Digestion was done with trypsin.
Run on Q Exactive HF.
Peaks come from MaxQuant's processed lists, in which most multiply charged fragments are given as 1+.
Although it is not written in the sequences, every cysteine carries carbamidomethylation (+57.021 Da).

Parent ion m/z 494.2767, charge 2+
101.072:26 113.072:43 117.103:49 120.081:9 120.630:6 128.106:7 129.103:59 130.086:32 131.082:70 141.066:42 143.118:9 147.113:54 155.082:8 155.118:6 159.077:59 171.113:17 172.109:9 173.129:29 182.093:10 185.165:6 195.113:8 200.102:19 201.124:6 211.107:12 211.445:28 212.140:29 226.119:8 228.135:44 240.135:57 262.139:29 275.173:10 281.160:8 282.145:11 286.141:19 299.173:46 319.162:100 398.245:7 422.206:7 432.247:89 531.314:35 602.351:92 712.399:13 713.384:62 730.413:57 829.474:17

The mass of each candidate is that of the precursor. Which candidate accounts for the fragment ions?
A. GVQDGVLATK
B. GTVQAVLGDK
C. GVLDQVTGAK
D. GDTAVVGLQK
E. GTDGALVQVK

Select B (GTVQAVLGDK). Tally of matched b and y ions: 1 for A, 9 for B, 3 for C, 3 for D and 3 for E.

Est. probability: 99%
What each peak is:
101.072 imm(Q)
129.103 y1-H2O
130.086 y1-NH3
131.082 a2
141.066 b2-H2O
143.118 int AV-CO
147.113 y1
159.077 b2
171.113 int AV
172.109 int QA-CO
173.129 int TV-CO
200.102 int QA
201.124 int TV
228.135 int VQ
240.135 b3-H2O
262.139 y2
286.141 int LGD
299.173 int VQA
319.162 y3
432.247 y4
531.314 y5
602.351 y6
712.399 y7-H2O
713.384 y7-NH3
730.413 y7
829.474 y8